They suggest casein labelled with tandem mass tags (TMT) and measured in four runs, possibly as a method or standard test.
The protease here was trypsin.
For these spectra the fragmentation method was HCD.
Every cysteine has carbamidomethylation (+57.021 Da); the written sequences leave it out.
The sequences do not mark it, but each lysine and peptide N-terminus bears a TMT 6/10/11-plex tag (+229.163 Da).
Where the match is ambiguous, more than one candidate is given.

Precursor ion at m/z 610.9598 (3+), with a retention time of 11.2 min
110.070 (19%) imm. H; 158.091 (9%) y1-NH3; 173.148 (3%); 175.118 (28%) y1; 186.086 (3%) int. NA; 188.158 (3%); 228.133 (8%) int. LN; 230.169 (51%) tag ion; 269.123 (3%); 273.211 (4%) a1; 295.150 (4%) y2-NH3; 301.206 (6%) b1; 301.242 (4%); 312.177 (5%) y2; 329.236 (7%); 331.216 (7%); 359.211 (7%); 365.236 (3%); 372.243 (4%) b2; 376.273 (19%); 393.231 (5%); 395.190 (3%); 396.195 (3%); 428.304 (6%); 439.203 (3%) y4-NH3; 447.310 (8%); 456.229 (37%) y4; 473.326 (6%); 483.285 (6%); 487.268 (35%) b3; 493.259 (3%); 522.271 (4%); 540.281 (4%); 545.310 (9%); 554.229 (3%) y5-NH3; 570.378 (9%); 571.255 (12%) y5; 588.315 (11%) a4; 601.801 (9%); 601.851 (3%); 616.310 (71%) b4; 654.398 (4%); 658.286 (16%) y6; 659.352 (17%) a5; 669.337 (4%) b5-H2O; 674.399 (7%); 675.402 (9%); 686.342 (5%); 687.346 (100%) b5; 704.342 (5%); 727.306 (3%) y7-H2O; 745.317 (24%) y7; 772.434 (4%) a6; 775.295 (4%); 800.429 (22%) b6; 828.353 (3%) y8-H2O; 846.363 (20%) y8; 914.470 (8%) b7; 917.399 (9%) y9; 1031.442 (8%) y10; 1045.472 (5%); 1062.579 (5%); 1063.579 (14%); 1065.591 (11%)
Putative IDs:
- AADEALNATSSN(deam)GSHR [99%]
PTMs: deamidation on N12 | Molecular formula: C70[13C]4H120N23[15N]O30 | Theoretical neutral mass: 1829.8707 Da | Bond coverage: 14 of 15 | Precursor neutral mass: 1829.858 Da | Residues the ladder does not order: G13-S14